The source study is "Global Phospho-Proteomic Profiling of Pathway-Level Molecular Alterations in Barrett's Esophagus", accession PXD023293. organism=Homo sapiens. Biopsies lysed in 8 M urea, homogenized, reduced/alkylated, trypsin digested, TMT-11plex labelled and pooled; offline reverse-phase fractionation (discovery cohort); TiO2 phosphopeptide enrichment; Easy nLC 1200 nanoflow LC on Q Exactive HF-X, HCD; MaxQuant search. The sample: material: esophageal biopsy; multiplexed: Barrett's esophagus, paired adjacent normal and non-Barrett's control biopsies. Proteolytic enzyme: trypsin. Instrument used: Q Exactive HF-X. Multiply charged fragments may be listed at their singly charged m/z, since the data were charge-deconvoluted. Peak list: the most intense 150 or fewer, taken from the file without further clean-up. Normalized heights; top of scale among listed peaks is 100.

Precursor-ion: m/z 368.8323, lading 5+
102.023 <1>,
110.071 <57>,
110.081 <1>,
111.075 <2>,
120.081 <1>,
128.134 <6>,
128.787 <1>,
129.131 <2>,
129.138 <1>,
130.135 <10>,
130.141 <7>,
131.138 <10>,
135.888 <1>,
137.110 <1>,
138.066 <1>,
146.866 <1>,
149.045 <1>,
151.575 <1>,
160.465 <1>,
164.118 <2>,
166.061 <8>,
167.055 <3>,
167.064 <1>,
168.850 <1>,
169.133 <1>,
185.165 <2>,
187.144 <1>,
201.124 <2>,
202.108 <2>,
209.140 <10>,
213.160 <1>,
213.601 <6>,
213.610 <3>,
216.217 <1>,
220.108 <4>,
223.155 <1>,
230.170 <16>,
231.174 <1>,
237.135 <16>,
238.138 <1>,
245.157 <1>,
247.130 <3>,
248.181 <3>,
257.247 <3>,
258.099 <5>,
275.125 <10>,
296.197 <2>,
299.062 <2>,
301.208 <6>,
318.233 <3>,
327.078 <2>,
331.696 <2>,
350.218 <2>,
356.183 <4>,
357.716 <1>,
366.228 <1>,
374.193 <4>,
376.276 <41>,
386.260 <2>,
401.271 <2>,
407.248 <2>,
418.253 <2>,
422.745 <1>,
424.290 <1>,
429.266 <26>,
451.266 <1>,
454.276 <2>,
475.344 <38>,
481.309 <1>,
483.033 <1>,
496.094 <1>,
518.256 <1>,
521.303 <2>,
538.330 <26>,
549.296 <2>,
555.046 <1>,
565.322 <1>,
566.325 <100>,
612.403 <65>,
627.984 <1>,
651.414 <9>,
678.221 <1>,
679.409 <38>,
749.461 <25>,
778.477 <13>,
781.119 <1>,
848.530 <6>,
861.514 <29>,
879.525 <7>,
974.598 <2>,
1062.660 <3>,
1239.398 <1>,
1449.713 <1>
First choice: [TMT6plex]-AQHIVTIVHHVK[TMT6plex]
Match probability: 0.99
Also possible: n/a
Modified residues: a TMT 6/10/11-plex tag on the N-terminus and a TMT 6/10/11-plex tag on K12
Formula: C79[13C]8H144N22[15N]2O19
Error: +0.1 ppm
Cleavages seen: 11 of 11
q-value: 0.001
Protein: Thyroid hormone receptor-associated protein 3 (THRAP3, Q9Y2W1)
Species: Homo sapiens
Observed mass: 1839.125 Da
Specificity: one end was not made by the enzyme
Residues whose order the peaks leave open: none
Assigned peaks:
566.325 b3
612.403 y3
110.071 Imm-H
376.276 y1
679.409 b4
475.344 y2
861.514 b6-H2O
429.266 b2
538.330 a3
749.461 y4
237.135 internal-VH
230.170 cleaved tag
778.477 b5
131.138 tag reporter
275.125 internal-HH
130.135 tag reporter
209.140 internal-VH-CO
651.414 a4
130.141 tag reporter
879.525 b6
848.530 y5
301.208 b1
128.134 tag reporter
374.193 internal-VHH
247.130 internal-HH-CO
1062.660 y7
185.165 internal-IV-CO
401.271 a2
201.124 internal-VT
974.598 b7-H2O
111.075 Imm-H 13C
549.296 b3-NH3
331.696 b4-NH3^2+
350.218 internal-HIV
129.131 tag reporter
481.309 y6^2+
231.174 cleaved tag 13C
238.138 internal-VH 13C
129.138 tag reporter
213.160 internal-IV
451.266 internal-HIVT